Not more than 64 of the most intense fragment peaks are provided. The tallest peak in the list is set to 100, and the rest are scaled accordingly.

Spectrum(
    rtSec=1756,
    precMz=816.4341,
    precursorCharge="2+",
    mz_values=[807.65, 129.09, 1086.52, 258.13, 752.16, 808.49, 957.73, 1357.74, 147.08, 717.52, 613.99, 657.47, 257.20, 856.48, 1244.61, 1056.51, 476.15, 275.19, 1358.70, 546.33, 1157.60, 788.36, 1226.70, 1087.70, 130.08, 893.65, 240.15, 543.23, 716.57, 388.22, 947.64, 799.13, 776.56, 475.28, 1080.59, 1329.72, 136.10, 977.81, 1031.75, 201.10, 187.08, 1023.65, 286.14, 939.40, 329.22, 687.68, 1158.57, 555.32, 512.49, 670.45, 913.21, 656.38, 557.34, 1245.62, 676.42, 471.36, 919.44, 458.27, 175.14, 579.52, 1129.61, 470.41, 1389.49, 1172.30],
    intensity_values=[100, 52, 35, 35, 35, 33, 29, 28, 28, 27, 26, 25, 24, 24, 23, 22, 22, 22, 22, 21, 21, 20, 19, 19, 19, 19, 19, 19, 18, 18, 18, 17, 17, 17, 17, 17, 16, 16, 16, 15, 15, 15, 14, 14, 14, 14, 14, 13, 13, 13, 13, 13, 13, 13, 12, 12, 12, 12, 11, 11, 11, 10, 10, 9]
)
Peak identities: precursor-H2O++ 807.65, y1-H2O 129.09, b9 1086.52, a2 258.13, y13++ 752.16, b12 1357.74, y1 147.08, y2-H2O 257.20, b7 856.48, b11 1244.61, y2 275.19, b12 isotope 1358.70, y5 546.33, b10 1157.60, b11-H2O 1226.70, b9 isotope 1087.70, b4 543.23, y3 388.22, y7 776.56, y4 475.28, y12-NH3 or a12 1329.72, b2 286.14, b10 isotope 1158.57, b5 656.38, b11 isotope 1245.62, y4-NH3 458.27, a10 1129.61
Rank 1: ERQELSLTEASLQK (prob. 0.99)
PTMs: none; Elemental formula: C68H118N20O26; Precursor mass error: +0.6 ppm; Bonds covered: 10 of 13; From protein: Unconventional myosin-X (Myo10, F8VQB6); Residues: 904-917; Organism: Mus musculus; Measured neutral mass: 1630.854 Da; Stretches of unproven order: Q3-E4, S6-L7, T8-E9

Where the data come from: Species sampled: Mus musculus. The sample: strain: TX1072 female embryonic stem cell line or derived clone; material: embryonic stem cell nuclear extract; extract: anti-FLAG immunoprecipitation, on-bead digest. Proteins were digested with trypsin. Fragmentation was carried out by HCD, with Orbitrap Fusion as the instrument. Low-resolution MS/MS; allow 0.5 m/z on fragment masses.